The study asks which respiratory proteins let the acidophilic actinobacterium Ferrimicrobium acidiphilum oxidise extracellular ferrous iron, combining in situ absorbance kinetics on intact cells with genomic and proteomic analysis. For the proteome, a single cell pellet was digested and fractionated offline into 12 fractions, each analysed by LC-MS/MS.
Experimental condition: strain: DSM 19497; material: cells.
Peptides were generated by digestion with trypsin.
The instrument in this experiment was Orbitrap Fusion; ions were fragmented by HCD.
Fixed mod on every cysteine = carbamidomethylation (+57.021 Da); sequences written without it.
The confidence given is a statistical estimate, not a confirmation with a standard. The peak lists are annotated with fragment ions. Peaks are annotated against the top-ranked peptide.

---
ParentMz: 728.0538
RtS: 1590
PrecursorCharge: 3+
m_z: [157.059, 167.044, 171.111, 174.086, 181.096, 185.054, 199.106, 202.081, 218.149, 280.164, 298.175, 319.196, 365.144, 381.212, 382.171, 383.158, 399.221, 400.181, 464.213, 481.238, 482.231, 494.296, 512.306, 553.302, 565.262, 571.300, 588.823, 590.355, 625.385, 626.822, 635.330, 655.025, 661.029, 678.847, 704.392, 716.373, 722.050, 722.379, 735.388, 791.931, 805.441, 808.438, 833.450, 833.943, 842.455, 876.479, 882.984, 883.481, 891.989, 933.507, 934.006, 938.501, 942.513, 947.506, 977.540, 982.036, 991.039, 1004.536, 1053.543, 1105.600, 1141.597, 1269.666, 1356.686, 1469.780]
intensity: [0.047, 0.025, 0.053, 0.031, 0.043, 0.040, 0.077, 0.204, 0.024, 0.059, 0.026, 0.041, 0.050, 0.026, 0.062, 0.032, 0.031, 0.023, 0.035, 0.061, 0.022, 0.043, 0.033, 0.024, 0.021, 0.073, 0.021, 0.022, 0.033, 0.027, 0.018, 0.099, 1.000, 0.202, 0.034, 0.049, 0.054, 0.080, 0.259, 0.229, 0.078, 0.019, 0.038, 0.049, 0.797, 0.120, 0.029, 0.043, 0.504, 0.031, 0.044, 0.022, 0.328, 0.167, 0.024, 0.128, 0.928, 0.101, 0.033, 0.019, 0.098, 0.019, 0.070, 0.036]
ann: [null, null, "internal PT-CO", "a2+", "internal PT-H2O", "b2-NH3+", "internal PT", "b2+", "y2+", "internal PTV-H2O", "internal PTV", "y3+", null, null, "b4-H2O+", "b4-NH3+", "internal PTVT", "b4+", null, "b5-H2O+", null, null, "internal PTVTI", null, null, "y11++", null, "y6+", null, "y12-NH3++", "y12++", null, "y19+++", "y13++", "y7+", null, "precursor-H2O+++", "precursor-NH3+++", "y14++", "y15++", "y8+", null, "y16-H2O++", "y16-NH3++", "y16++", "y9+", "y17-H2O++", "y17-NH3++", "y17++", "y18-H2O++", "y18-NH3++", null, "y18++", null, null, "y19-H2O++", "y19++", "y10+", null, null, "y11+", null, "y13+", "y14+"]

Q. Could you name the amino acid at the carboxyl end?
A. Lysine, written K.

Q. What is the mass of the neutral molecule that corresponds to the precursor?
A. The calculation (m/z − 1.00728) × 3 returns 2181.140 Da.

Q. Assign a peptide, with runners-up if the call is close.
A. SNPTVTILSQHQATNGTLTAK (confident, 99%)